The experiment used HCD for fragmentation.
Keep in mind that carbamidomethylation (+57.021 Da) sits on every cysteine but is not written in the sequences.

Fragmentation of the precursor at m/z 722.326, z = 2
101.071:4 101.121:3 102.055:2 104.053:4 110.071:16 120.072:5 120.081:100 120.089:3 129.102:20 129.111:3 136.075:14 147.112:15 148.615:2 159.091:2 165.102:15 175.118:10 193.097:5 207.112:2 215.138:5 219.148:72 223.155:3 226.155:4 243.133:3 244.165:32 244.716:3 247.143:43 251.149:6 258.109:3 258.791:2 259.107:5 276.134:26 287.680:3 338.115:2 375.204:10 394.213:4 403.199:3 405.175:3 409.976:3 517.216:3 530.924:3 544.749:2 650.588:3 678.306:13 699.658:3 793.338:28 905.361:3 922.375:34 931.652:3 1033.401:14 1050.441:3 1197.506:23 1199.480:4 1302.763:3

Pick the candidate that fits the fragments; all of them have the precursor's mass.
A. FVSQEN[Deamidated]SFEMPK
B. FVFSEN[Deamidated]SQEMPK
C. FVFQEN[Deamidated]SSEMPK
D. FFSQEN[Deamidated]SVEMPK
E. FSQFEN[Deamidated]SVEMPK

C, peptide FVFQEN[Deamidated]SSEMPK.

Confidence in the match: almost certain, 99%
What each peak is: 101.071 immonium Q, 102.055 immonium E, 104.053 immonium M, 120.081 immonium F, 129.102 y1-H2O, 147.112 y1, 219.148 a2, 226.155 y2-H2O, 244.165 y2, 247.143 b2, 258.109 int QE, 276.134 int FQ, 375.204 y3, 394.213 b3, 405.175 int FQE, 517.216 y9-NH3²⁺, 678.306 y6, 793.338 y7, 905.361 y8-NH3, 922.375 y8, 1033.401 y9-NH3, 1050.441 y9, 1197.506 y10